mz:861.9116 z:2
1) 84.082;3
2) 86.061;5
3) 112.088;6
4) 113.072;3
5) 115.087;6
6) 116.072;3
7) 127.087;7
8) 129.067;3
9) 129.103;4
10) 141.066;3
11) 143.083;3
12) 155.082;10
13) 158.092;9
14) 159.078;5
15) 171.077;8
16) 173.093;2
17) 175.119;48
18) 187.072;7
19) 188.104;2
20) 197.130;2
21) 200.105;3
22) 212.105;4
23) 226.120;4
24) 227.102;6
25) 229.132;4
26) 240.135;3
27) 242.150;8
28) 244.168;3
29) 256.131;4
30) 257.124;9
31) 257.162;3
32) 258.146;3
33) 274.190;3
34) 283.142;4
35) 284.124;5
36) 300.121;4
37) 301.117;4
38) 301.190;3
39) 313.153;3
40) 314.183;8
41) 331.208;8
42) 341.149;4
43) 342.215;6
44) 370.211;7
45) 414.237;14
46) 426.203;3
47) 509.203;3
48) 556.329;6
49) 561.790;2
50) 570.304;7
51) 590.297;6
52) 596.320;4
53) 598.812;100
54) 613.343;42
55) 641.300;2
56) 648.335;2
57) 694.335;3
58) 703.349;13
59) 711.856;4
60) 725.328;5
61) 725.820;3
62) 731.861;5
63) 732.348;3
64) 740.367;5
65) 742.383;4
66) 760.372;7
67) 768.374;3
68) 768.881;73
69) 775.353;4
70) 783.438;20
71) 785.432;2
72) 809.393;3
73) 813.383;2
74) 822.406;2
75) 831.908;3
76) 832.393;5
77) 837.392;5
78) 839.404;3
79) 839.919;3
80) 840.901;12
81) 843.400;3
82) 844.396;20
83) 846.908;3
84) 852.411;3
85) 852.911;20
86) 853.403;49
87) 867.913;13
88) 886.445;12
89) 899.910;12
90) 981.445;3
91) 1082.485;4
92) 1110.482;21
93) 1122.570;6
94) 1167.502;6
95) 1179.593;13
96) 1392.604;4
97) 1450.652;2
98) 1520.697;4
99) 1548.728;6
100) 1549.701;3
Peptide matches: {"GEGGPQ(deam)GPRGSEGPQGVR": "98%"}
Formula: C69H111N25O27
Calculated mass: 1721.8081 Da
Precursor mass error: +0.3 ppm
Bonds covered: 12 of 17
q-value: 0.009
Residues the ladder does not order: G1-E2, P5-Q6, P8-R9, G10-S11, P14-Q15
Ion assignments: {"y12^2": 598.812, "y16^2": 768.881, "prec-17^2": 853.403, "y1": 175.119, "y6": 613.343, "b12": 1110.482, "prec-18^2": 852.911, "y12-17": 1179.593, "y14-17^2": 703.349, "y9": 886.445, "GP internal": 155.082, "y1-17": 158.092, "y3-17": 314.183, "y3": 331.208, "y16-17^2": 760.372, "y11^2": 570.304, "b2": 187.072, "GP-28 internal": 127.087, "b13": 1167.502, "PQ(deam) internal": 227.102, "R-17 immonium": 112.088, "y11-17": 1122.570, "y5": 556.329, "y12-17^2": 590.297, "b17": 1548.728, "GPQ(deam) internal": 284.124, "y15^2": 740.367, "b16^2": 725.328, "b9": 837.392, "a2": 159.078, "y15-17^2": 731.861, "y7": 742.383, "b15": 1392.604, "y14^2": 711.856, "b4": 301.117, "EGGP internal": 341.149, "PQ internal": 226.120, "a12": 1082.485, "GGP internal": 212.105, "y6-17": 596.320, "GPQ internal": 283.142, "b6-18": 509.203, "y2-17": 257.162, "b11": 981.445, "a9": 809.393, "y2": 274.190, "y11-17^2": 561.790}

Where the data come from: Conditions of this sample: material: ancient bone (Pleistocene); extract: eFASP tryptic digest. Enzyme: trypsin. Which instrument? Q Exactive Plus.